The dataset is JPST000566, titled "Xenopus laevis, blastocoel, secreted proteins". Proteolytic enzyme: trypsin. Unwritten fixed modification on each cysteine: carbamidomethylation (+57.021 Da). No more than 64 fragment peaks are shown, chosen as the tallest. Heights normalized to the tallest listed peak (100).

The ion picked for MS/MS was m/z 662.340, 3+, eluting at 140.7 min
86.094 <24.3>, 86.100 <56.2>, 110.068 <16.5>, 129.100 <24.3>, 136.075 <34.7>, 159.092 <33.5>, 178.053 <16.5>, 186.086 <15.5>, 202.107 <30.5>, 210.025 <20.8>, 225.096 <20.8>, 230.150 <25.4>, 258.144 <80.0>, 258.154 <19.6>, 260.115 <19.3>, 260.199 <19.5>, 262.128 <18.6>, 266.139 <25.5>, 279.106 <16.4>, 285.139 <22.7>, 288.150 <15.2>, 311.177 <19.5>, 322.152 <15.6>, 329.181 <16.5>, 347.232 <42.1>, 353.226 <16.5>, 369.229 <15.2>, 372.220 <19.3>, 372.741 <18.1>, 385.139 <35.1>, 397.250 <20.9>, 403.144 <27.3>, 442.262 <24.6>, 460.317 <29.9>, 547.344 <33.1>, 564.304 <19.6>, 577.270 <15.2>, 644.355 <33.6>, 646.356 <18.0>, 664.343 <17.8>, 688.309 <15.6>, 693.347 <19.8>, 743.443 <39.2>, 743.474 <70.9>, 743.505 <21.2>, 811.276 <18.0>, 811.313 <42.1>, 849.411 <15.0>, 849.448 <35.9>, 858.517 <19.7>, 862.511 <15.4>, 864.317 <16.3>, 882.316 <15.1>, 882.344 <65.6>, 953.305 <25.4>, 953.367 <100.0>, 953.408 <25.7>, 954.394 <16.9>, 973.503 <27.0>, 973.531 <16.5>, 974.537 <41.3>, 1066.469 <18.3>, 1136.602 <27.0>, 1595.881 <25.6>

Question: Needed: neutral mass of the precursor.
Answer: 1983.998 Da, found by subtracting 1.00728 from the m/z and multiplying the difference by 3.

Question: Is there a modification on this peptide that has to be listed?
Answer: No, none.

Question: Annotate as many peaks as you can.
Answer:
- y2, 260.199
- y3, 347.232
- y4, 460.317
- y5, 547.344
- y7, 743.474
- y8, 858.517
- y9, 973.531
- y10, 1136.602
- b2, 186.086
- b5, 564.304
- b7, 849.448
- y1-H2O, 129.100
- int. PVSI, 397.250
- imm(L/I), 86.100
- imm(Y), 136.075
- imm(W), 159.092

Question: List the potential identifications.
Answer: GQLHQVWYDDPVSISLK
Probability: 90%

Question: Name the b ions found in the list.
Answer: b2, b5 and b7.

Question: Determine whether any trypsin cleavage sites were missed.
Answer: No.